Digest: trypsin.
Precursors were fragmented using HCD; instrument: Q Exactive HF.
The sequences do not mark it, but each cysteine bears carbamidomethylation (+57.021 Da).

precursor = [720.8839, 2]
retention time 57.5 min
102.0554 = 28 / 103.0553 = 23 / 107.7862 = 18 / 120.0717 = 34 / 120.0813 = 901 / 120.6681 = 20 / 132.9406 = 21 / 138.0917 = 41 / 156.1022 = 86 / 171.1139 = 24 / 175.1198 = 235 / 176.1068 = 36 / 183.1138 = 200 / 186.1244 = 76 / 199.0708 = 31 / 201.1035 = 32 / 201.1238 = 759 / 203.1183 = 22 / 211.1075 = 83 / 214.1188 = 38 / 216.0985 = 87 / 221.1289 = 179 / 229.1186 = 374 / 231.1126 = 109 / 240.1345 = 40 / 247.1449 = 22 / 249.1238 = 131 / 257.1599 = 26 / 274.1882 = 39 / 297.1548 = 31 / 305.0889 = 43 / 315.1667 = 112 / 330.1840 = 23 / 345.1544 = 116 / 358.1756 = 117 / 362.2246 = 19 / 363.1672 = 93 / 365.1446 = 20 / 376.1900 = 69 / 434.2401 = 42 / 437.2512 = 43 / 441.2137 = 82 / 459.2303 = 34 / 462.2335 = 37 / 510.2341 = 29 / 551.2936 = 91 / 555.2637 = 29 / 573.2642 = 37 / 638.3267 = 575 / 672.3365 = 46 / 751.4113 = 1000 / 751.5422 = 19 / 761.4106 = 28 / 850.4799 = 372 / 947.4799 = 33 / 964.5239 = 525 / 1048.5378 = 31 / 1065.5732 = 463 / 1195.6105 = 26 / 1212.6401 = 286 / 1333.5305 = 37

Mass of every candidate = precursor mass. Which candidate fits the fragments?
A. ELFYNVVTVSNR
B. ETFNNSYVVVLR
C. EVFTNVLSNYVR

C, that is, EVFTNVLSNYVR. Per candidate, the matched b and y ions number 3 for A, 1 for B and 12 for C.

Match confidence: probable
Marked peaks: y1 = 175.1198; y2 = 274.1882; y3 = 437.2512; y4 = 551.2936; y5 = 638.3267; y6 = 751.4113; y7 = 850.4799; y8 = 964.5239; y9 = 1065.5732; y10 = 1212.6401; b2 = 229.1186; b3 = 376.1900; y2-NH3 = 257.1599; y9-NH3 = 1048.5378; y10-NH3 = 1195.6105; b2-H2O = 211.1075; b3-H2O = 358.1756; b5-H2O = 573.2642; b6-H2O = 672.3365; a1 = 102.0554; a2 = 201.1238; int(NV-CO) = 186.1244; int(NV) = 214.1188; int(TN) = 216.0985; int(FT-CO) = 221.1289; int(FT-H2O) = 231.1126; int(VF) = 247.1449; int(FT) = 249.1238; int(TNV-H2O) = 297.1548; int(TNV) = 315.1667; int(FTN-H2O) = 345.1544; int(FTN) = 363.1672; int(SNY) = 365.1446; int(VFTN) = 462.2335; immonium F = 120.0813